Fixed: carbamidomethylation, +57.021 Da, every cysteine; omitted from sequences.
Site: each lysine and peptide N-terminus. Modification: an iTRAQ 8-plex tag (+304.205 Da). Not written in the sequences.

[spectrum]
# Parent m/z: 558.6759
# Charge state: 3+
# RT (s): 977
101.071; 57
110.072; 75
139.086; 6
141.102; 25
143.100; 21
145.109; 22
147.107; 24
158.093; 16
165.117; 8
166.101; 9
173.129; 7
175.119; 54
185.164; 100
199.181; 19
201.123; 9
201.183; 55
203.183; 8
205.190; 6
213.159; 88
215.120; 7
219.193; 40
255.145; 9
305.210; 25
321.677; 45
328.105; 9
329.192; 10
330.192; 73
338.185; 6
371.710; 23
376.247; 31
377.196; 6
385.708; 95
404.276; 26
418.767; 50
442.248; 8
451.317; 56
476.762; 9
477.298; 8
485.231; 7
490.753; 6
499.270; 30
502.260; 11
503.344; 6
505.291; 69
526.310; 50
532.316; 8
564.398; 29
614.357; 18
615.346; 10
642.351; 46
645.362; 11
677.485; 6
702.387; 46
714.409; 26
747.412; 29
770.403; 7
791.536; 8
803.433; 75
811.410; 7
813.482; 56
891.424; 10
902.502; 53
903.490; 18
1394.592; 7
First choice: AEHQINLIK (99%)
Mods: only the fixed ones | Formula: C61[13C]14H128N20[15N]2O20 | Precursor error: -1.6 ppm | Bond coverage: 8 of 8 | Specificity: one end was not made by the enzyme
Annotation:
451.317 y1
564.398 y2
677.485 y3
791.536 y4
376.247 b1
505.291 b2
642.351 b3
321.677 b3^2
770.403 b4
385.708 b4^2
442.248 b5^2
499.270 b6^2
377.196 b4-NH3^2
490.753 b6-NH3^2
477.298 a2
614.357 a3
101.071 immonium Q
110.072 immonium H
305.210 intact tag

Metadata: The protein sample was treated with trypsin for digestion. The mass spectrometer used for acquisition was Q Exactive.